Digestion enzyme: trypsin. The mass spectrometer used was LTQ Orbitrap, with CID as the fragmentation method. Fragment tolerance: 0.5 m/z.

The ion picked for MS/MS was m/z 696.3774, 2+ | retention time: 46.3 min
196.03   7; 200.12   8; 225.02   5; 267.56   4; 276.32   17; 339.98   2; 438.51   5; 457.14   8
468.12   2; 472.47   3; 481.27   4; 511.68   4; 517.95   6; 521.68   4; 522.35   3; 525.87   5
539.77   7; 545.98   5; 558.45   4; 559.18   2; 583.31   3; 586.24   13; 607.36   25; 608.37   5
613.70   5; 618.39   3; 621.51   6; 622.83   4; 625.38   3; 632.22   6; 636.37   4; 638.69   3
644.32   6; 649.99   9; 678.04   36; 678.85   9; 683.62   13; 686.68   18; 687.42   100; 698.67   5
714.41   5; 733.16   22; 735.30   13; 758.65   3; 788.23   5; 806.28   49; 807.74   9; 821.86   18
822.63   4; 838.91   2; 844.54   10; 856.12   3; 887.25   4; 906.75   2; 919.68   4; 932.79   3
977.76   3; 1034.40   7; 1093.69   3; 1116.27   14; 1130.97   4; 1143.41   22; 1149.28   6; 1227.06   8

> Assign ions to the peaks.
225.02 (b2-H2O); 276.32 (y2); 339.98 (b3-H2O); 586.24 (b5); 607.36 (y5); 608.37 (y5 13C); 687.42 (parent-H2O++); 735.30 (y6); 806.28 (y7); 1034.40 (y9); 1116.27 (b10)

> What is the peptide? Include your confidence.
{"ELDDIAKALFEK": "99%"}

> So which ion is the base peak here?
m/z 687.42 corresponds to parent-H2O++, i.e. the whole peptide after loss of water.

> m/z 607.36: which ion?
It is y5 at m/z 607.36: the last 5 residues (ALFEK), charge 1+.